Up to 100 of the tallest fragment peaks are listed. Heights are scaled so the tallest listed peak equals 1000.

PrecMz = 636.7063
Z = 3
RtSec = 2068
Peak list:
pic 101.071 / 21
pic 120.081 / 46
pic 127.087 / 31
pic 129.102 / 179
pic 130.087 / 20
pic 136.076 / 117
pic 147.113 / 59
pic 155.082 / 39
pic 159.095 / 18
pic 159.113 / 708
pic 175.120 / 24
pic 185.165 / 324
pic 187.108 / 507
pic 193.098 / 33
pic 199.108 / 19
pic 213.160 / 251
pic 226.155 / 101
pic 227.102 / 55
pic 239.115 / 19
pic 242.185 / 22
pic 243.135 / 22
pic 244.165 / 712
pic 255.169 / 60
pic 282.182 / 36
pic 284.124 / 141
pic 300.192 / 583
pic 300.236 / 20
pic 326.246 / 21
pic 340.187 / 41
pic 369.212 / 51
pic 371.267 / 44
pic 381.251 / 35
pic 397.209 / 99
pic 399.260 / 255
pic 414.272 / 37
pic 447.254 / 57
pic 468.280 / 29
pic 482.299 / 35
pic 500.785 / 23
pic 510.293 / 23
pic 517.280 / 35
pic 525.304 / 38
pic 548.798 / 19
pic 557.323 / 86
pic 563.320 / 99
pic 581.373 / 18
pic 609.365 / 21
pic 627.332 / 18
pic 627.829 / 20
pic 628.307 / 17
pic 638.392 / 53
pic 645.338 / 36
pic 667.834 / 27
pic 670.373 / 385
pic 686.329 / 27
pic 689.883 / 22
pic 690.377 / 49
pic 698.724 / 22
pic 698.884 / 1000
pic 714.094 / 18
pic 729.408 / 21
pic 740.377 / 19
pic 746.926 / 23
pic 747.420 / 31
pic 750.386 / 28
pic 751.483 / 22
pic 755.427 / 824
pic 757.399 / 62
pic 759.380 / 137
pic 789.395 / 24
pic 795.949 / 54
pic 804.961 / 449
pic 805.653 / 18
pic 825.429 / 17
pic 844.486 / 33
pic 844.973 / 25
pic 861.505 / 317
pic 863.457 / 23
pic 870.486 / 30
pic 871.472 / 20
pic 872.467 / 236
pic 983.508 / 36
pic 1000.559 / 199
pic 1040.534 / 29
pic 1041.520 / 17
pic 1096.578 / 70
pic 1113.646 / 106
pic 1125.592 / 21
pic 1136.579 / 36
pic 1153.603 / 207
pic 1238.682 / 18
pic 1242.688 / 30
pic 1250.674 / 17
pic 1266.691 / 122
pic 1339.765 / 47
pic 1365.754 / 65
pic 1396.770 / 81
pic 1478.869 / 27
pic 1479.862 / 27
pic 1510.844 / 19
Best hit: SVIVIGPELKLNQCGLPK, probability 99%
Chemical formula: C86H150N22O24S
Intensity explained: 81%
Bonds covered: 15 of 17
Protein match: DNA-directed RNA polymerase subunit beta' (rpoC, B2UQY1)
Location: 357-374
Fragment ions:
* 698.88 = y13(2+)
* 755.43 = y14(2+)
* 244.17 = y2
* 159.11 = a2
* 300.19 = b3
* 187.11 = b2
* 804.96 = y15(2+)
* 670.37 = y12(2+)
* 185.17 = internal-VI-CO
* 861.51 = y16(2+)
* 399.26 = b4
* 213.16 = internal-VI
* 872.47 = y8
* 1000.56 = y9
* 129.10 = y1-H2O
* 284.12 = internal-GPE
* 759.38 = y7
* 1113.65 = y10
* 226.16 = y2-H2O
* 397.21 = internal-IGPE
* 557.32 = y10(2+)
* 1396.77 = y13
* 147.11 = y1
* 227.10 = internal-PE
* 795.95 = y15-H2O(2+)
* 690.38 = y13-NH3(2+)
* 371.27 = a4
* 340.19 = internal-PEL
* 155.08 = internal-GP
* 414.27 = y4
* 282.18 = b3-H2O
* 645.34 = y6
* 517.28 = y5
* 381.25 = b4-H2O
* 127.09 = internal-GP-CO
* 1242.69 = y11
* 468.28 = internal-PELK
* 500.79 = y9(2+)
* 689.88 = y13-H2O(2+)
* 243.14 = internal-EL
* 242.19 = internal-LK
* 326.25 = internal-IVI
* 101.07 = immonium Q
* 130.09 = y1-NH3
* 199.11 = internal-PE-CO
* 628.31 = y6-NH3

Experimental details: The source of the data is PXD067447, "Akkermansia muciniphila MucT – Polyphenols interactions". The specimen is from Akkermansia muciniphila ATCC BAA-835. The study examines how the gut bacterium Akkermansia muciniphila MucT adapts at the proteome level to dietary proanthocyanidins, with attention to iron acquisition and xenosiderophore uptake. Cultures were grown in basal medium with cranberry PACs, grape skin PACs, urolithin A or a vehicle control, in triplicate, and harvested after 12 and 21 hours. Sample conditions: strain: MucT (ATCC BAA-835); material: cells; medium: basal medium; treatment: vehicle control; time: 12 h. Enzyme: trypsin. Acquisition: HCD on Orbitrap Exploris 480.